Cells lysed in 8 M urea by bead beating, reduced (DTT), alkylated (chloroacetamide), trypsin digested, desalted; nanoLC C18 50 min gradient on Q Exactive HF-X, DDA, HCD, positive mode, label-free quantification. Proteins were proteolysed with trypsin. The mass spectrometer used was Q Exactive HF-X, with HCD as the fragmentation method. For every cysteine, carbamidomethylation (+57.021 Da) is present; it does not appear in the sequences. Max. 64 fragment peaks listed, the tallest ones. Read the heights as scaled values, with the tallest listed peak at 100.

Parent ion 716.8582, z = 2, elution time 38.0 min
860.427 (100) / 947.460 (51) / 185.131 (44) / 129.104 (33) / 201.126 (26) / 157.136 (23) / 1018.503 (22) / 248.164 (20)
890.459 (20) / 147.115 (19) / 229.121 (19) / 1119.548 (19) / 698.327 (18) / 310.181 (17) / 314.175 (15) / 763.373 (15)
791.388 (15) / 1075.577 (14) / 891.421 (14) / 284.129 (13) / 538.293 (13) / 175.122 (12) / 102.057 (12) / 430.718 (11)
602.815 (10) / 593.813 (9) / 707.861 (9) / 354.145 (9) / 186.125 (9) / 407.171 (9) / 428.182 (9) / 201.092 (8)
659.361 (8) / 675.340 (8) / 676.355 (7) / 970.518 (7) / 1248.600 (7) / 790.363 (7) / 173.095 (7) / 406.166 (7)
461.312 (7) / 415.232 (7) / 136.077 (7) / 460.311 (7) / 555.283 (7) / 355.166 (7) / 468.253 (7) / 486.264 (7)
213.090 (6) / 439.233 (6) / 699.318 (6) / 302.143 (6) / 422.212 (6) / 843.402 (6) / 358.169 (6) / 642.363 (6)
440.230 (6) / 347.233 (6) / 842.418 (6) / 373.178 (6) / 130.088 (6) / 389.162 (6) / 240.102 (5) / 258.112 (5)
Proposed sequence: LAETASPPFNEEK 90%
Mods: none; Chemical formula: C63H97N15O23; Calculated mass: 1431.6882 Da; Explained intensity: 52%; Precursor neutral mass: 1431.702 Da
Annotated peaks: 102.057 [imm. E], 129.104 [y1-H2O], 130.088 [y1-NH3], 147.115 [y1], 157.136 [a2], 173.095 [int TA], 185.131 [b2], 201.092 [int AE], 314.175 [b3], 373.178 [int AETA], 430.718 [y7^2+], 468.253 [b5-H2O], 486.264 [b5], 555.283 [b6-H2O], 707.861 [p-H2O^2+], 763.373 [y6], 842.418 [y7-H2O], 843.402 [y7-NH3], 860.427 [y7], 947.460 [y8], 1018.503 [y9], 1119.548 [y10], 1248.600 [y11]
Apparently also in the isolation window: DLEGKVDAEEVTK [z=2] - 229.121 [b2], 248.164 [y2], 347.233 [y3], 791.388 [y7], 890.459 [y8], 1075.577 [y10]